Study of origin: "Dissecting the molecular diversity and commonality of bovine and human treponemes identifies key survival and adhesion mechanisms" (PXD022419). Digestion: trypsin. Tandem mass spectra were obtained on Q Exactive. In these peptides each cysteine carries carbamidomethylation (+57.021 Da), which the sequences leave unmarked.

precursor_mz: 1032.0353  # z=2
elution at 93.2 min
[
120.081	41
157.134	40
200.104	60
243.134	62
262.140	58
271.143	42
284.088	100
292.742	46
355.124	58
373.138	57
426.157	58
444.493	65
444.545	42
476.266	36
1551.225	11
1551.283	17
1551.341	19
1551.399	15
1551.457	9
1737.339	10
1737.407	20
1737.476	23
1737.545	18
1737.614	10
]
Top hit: EGDAAQVAILELVDYTLDK (low, 60%) or other (low, 40%)
Ions assigned: 262.14: y2 +DK; 476.27: y4 +TL; 373.14: b4; 284.09: b3-H2O; 355.12: b4-H2O; 426.16: b5-H2O; 200.10: internal-AQ; 243.13: internal-LE; 271.14: internal-AAQ